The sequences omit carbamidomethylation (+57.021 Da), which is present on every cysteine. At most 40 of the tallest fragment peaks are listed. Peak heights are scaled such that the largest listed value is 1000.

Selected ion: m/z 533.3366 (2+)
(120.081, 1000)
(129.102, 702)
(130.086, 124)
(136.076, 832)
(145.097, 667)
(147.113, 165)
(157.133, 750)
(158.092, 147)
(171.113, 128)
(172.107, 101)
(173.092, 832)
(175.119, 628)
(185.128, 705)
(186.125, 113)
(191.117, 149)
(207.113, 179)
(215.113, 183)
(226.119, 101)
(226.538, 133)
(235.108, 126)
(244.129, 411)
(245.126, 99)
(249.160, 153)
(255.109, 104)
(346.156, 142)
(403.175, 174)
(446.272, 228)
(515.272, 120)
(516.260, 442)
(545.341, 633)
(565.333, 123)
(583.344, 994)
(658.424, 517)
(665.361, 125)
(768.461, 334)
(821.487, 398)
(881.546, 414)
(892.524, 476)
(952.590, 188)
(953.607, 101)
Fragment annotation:
157.13 → a(2)+
185.13 → b(2)+
565.33 → y(6)-H2O+
583.34 → y(6)+
768.46 → y(8)+
881.55 → y(9)+
952.59 → y(10)+
Match: IALGKPPIGTV
Confidence in the match: probable
PTMs: none
Elemental formula: C50H88N12O13
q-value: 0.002
Protein: Chemotaxis protein CheA (Ferpe_0477, H9UAS3)
Organism: Fervidobacterium pennivorans

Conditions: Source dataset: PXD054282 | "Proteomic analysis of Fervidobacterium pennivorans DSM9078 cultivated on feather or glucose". The analysed material came from Fervidobacterium pennivorans DSM 9078. Experimental condition: strain: DSM 9078; genome: CP003260. The proteins were cleaved with trypsin. Acquisition instrument: Orbitrap Exploris 480.